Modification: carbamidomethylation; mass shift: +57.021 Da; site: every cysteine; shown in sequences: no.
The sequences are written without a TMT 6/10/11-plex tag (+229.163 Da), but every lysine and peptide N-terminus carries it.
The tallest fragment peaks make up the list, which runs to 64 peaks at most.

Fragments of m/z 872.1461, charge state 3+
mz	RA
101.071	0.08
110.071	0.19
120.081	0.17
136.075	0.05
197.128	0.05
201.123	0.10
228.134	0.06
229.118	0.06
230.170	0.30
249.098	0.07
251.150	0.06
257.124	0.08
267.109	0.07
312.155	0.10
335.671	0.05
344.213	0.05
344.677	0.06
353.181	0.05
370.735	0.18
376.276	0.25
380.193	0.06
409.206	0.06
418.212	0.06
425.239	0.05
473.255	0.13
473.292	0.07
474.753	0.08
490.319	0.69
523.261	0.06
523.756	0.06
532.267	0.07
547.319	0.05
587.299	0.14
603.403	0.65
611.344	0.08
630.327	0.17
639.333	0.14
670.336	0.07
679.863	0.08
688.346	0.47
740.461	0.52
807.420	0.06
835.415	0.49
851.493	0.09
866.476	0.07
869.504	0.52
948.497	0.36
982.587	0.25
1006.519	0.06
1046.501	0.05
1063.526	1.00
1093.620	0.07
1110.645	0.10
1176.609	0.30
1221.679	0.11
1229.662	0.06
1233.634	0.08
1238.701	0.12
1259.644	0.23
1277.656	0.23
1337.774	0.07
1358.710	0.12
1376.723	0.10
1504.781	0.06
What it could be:
1. NENTFLDLTVQQIEHLNK [99%]
Modified residues: only the fixed ones
Calculated monoisotopic mass: 2613.4168 Da
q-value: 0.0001
Species: Felis catus
Neutral mass: 2613.416 Da
Order not shown by the fragments: none
Fragment ions:
ion	m/z
Imm-Q	101.07
Imm-H	110.07
Imm-F	120.08
internal TV	201.12
internal VQ	228.13
internal LD	229.12
cleaved tag	230.17
internal EH-H2O	249.10
internal HL	251.15
internal QQ	257.12
internal EH	267.11
b1	344.21
y4++	370.74
y1	376.28
internal IEH	380.19
b2	473.26
y2-NH3	473.29
y2	490.32
y7-NH3++	547.32
b3	587.30
y3	603.40
y8-NH3++	611.34
b4-H2O	670.34
b4	688.35
y4	740.46
a5	807.42
b5	835.42
y5-H2O	851.49
precursor-NH3+++	866.48
y5	869.50
b6	948.50
y6	982.59
b15++	1006.52
b7-NH3	1046.50
b7	1063.53
y7-NH3	1093.62
y7	1110.65
b8	1176.61
y8-NH3	1221.68
y8	1238.70
b9-H2O	1259.64
b9	1277.66
y9	1337.77
b10-H2O	1358.71
b10	1376.72
b11	1504.78

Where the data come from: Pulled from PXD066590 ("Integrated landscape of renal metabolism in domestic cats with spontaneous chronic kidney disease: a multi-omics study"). The analysed material came from Felis catus. Conditions of this sample: material: kidney medulla. Protease: trypsin. Spectrometer: Orbitrap Fusion Lumos.